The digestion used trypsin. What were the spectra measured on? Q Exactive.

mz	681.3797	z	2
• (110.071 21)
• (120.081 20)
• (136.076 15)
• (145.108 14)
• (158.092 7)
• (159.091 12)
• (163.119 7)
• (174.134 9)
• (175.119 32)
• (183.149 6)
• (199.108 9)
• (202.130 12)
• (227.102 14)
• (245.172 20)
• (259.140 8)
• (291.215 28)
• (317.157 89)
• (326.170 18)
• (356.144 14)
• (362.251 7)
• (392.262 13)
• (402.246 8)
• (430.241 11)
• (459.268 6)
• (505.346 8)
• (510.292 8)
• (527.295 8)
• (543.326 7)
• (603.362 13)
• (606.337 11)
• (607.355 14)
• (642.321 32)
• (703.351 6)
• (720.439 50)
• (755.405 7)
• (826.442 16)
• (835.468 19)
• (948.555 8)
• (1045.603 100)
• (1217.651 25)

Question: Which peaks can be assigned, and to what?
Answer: 175.119 y_1, 607.355 y_5, 720.439 y_6, 835.468 y_7, 948.555 y_8, 1045.603 y_9, 202.130 b_1, 317.157 b_2, 527.295 b_4, 642.321 b_5, 755.405 b_6, 826.442 b_7, 158.092 y_1-NH3, 259.140 y_2-NH3, 174.134 a_1, 326.170 internal DPL, 510.292 internal PLDIA, 120.081 immonium F, 145.108 tag ion

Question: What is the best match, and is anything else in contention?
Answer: (+144.10)-GDPLDIALFTR
Match confidence: confident

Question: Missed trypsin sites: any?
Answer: The peptide contains none.

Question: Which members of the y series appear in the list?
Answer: y1, y5, y6, y7, y8 and y9.

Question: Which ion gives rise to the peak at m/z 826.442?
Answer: m/z: 826.442 | Ion: b_7 | Description: the first 7 residues (GDPLDIA), charge 1+

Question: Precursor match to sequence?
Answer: The calculated m/z is 681.3809, so the error is -1.8 ppm.